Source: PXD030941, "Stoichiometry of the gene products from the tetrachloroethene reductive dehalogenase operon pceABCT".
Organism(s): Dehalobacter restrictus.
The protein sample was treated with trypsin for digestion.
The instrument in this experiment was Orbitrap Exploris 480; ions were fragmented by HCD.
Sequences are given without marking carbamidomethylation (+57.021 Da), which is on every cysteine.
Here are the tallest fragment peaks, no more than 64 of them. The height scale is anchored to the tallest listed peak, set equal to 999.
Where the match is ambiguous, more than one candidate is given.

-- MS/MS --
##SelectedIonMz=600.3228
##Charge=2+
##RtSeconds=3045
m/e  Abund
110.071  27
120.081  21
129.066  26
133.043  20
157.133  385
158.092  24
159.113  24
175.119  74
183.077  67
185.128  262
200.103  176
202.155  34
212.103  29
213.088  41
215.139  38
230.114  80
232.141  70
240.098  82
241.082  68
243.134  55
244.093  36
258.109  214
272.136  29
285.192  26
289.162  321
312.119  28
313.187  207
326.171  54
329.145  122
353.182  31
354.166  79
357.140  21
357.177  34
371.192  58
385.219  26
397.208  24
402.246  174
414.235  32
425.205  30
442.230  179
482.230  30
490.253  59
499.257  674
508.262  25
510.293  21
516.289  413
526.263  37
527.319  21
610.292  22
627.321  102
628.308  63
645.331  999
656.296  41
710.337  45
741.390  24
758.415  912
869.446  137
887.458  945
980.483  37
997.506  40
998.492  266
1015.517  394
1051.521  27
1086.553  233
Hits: {"LAQEIENLGGR": "99%"}
Mods: none
Error: +0.4 ppm
Intensity explained: 90%
Bond coverage: 10 of 10
Protein match: 3-oxoacyl-[acyl-carrier-protein] reductase (fabG, A0A857DLU7)
Position in protein: 45-55
Observed mass: 1198.631 Da
Order not shown by the fragments: none
Assignments: 157.133: a2; 158.092: y1-NH3; 175.119: y1; 185.128: b2; 200.103: internal AQ; 215.139: internal EI-CO; 230.114: internal QE-CO; 232.141: y2; 240.098: internal QE-H2O; 243.134: internal EI; 244.093: internal EN; 258.109: internal QE; 272.136: y3-NH3; 285.192: a3; 289.162: y3; 313.187: b3; 329.145: internal AQE; 353.182: internal QEI-H2O; 357.177: internal IEN; 371.192: internal QEI; 385.219: y4-NH3; 402.246: y4; 414.235: a4; 425.205: b4-NH3; 442.230: b4; 499.257: y5-NH3; 508.262: y9++; 516.289: y5; 627.321: y6-H2O; 628.308: y6-NH3; 645.331: y6; 741.390: y7-NH3; 758.415: y7; 869.446: y8-H2O; 887.458: y8; 997.506: y9-H2O; 998.492: y9-NH3; 1015.517: y9; 1086.553: y10